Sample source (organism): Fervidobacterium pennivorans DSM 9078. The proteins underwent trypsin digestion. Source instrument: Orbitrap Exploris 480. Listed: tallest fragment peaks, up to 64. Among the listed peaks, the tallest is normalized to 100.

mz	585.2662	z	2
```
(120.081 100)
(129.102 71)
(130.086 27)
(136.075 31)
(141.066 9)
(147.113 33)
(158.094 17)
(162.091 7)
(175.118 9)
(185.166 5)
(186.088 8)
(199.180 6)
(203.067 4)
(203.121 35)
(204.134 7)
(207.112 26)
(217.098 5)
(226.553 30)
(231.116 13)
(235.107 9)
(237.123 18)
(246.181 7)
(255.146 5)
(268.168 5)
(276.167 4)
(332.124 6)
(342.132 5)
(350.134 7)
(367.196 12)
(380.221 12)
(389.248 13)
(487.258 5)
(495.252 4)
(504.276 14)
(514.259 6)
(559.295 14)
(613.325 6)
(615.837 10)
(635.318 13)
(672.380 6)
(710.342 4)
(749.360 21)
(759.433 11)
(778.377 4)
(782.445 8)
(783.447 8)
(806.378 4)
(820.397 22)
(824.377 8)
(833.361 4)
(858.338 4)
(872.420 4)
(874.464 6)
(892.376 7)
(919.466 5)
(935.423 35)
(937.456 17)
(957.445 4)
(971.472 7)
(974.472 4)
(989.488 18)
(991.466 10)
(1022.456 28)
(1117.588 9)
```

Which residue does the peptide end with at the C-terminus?
R = arginine.

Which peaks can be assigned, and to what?
120.081 imm F | 158.094 y1-NH3 | 175.118 y1 | 207.112 a2 | 217.098 b2-H2O | 235.107 b2 | 276.167 y2 | 332.124 b3-H2O | 350.134 b3 | 389.248 y3 | 504.276 y4 | 635.318 y5 | 749.360 y6 | 820.397 y7 | 935.423 y8 | 1022.456 y9

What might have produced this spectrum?
FSDANMDLTR - 99%